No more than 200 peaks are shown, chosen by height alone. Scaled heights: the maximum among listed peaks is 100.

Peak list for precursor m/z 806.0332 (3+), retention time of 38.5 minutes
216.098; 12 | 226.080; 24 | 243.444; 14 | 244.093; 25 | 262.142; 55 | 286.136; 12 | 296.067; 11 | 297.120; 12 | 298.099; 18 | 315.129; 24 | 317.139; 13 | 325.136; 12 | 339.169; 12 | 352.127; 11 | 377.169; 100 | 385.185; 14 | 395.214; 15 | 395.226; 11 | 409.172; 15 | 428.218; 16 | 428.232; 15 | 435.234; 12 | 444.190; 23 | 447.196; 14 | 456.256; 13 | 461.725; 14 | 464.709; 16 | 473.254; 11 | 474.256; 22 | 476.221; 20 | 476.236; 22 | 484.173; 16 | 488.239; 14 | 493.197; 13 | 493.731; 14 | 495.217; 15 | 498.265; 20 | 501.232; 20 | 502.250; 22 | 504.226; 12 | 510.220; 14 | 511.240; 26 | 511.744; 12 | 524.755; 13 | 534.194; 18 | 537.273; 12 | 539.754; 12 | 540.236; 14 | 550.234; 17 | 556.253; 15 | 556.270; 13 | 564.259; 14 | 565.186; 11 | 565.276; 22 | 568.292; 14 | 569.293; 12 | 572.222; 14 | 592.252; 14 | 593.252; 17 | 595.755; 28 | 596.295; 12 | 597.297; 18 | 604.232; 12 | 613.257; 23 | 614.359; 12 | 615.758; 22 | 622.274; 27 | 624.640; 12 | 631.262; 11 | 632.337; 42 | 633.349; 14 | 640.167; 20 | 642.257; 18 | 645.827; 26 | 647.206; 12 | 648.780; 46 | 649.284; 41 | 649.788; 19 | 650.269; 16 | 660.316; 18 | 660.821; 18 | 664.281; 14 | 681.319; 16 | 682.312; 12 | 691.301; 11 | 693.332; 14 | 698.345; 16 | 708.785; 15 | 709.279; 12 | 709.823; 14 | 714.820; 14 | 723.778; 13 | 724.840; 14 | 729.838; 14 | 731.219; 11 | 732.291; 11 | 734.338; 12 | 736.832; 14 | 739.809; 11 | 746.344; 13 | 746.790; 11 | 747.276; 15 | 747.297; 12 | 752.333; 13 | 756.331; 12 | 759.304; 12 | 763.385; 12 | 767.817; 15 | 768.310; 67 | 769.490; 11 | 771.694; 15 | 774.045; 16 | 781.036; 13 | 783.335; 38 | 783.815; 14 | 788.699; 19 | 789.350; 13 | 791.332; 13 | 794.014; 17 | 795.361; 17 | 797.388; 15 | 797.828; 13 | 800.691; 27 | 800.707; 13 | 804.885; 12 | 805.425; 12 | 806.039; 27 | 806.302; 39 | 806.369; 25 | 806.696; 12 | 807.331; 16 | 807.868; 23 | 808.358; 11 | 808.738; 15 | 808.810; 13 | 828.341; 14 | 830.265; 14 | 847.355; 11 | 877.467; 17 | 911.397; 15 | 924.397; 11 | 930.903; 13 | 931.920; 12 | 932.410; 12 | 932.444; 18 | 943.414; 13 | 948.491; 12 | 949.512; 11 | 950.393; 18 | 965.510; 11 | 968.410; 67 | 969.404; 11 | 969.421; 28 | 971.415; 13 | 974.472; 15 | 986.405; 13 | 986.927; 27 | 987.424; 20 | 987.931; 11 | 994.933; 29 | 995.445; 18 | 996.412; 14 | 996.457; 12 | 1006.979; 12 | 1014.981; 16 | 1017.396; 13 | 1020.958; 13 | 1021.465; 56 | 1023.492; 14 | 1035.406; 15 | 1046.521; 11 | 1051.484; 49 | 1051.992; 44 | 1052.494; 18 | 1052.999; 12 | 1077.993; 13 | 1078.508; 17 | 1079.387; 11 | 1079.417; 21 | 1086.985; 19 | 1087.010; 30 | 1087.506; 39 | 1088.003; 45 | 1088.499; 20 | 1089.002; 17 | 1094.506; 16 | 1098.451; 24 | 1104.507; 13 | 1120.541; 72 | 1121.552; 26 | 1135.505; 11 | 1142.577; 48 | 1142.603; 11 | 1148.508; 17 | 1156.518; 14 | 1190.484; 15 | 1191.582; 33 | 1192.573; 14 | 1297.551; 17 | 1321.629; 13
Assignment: NEAIQAAHDAVAQEGQC[Trioxidation]RVDDK, probability 75%
Precursor neutral mass: 2415.078 Da
Peak assignments:
262.142,y2
377.169,y3
476.236,y4
632.337,y5
783.335,y6
911.397,y7
968.410,y8
613.257,y10(2+)
648.780,y11(2+)
791.332,y14(2+)
930.903,y17(2+)
994.933,y18(2+)
1051.484,y19(2+)
1087.010,y20(2+)
244.093,b2
315.129,b3
428.218,b4
556.270,b5
698.345,b7
1021.465,b10
511.240,b10(2+)
1120.541,b11
1191.582,b12
596.295,b12(2+)
660.316,b13(2+)
724.840,b14(2+)
1077.993,b20(2+)
1135.505,b21(2+)
447.196,y7-18(2+)
950.393,y8-18
540.236,y9-18(2+)
1078.508,y20-17(2+)
226.080,b2-18
297.120,b3-18
298.099,b3-17
681.319,b7-17
932.410,b9-18
216.098,a2
806.039,precursor(3+)
511.744,b10(2+) 13C
649.284,y11(2+) 13C
649.788,y11(2+) 13C2
660.821,b13(2+) 13C
806.369,precursor(3+) 13C
806.696,precursor(3+) 13C2
969.421,y8 13C
1051.992,y19(2+) 13C
1052.494,y19(2+) 13C2
1052.999,y19(2+) 13C3
1087.506,y20(2+) 13C
1088.003,y20(2+) 13C2
1088.499,y20(2+) 13C3
1121.552,b11 13C

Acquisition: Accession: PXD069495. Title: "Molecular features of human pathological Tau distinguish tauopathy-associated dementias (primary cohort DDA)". The sample derives from Homo sapiens. Experimental condition: material: cerebral cortex; clinical group: chronic traumatic encephalopathy; extract: sarkosyl-insoluble fraction. Digestion enzyme: trypsin. MS/MS acquired on timsTOF Pro.